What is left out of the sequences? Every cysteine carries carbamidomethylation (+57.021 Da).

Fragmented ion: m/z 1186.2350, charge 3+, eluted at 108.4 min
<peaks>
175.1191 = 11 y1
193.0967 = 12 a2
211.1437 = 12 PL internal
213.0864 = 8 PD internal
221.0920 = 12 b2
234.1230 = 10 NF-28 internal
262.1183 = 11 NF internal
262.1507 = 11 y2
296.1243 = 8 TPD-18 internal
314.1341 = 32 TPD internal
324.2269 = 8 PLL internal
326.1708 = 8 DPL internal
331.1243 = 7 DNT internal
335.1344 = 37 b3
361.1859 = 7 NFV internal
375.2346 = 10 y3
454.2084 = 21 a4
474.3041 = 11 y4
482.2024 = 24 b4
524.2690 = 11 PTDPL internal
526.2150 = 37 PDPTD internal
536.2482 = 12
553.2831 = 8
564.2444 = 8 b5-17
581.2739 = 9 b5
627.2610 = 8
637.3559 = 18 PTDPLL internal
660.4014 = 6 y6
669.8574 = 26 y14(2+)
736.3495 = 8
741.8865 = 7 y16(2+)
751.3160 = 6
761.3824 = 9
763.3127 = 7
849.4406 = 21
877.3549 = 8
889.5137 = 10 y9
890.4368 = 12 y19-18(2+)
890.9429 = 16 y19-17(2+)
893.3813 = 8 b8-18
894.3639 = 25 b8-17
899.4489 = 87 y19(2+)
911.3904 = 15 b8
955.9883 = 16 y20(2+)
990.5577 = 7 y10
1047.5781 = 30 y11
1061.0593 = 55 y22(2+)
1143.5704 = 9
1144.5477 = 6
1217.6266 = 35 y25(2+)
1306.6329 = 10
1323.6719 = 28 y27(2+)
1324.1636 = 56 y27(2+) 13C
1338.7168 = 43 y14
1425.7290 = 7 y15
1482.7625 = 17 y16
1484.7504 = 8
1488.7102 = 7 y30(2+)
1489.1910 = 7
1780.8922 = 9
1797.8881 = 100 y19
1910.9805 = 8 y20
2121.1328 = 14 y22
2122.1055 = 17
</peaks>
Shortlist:
  GYNFVDNTPDPTDPLLPSMGSPGHGTGTASVVISR	secure, 99%
Formula: C154H238N42O53S | Mass error: -3.0 ppm | Share of listed intensity explained: 86% | Taxon: Ruegeria pomeroyi | Measured neutral mass: 3555.683 Da | Order not shown by the fragments: G1-Y2, D6-T8, P9-D10, P11-D13, P14-L15, P17-M19, P22-H24, G27-A29, S30-V31

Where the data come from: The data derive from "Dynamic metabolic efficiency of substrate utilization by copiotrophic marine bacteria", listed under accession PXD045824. Species listed for the study: Alteromonas macleodii and Ruegeria pomeroyi DSS-3. Enzymatic digestion was performed using trypsin. Instrument for these spectra: Orbitrap Fusion.